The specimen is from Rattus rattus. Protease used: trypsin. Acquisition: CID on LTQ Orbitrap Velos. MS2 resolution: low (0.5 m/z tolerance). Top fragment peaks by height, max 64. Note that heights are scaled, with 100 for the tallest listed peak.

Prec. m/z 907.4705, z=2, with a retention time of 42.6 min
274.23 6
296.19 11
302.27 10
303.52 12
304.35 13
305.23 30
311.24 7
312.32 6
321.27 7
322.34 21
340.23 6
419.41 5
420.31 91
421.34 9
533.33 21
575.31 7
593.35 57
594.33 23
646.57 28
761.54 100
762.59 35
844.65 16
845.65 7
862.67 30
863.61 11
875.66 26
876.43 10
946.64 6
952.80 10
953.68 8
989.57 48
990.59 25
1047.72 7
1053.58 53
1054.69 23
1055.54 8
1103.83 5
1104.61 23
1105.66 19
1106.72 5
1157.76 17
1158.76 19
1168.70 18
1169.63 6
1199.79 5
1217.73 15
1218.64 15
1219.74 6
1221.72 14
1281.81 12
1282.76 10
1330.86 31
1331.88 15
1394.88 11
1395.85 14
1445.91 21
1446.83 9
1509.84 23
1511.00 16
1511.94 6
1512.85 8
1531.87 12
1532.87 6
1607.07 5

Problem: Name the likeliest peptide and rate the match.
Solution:
1. (+304.21)-DIIDTPM(+15.99)DFATVR [firm, 99%]

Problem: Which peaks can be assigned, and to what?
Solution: y(2) 274.23, y(5) 593.35, y(9) 1053.58, y(10) 1168.70, y(11) 1281.81, y(12) 1394.88, b(1) 420.31, b(2) 533.33, b(3) 646.57, b(4) 761.54, b(5) 862.67, b(8) 1221.72, y(5)-H2O 575.31, y(7)-H2O^2+ 419.41, b(5)-H2O 844.65, a(11) 1512.85, b(1) M+1 421.34, y(5) M+1 594.33, b(4) M+1 762.59, b(5)-H2O M+1 845.65, b(5) M+1 863.61, y(9) M+1 1054.69, y(10) M+1 1169.63, y(11) M+1 1282.76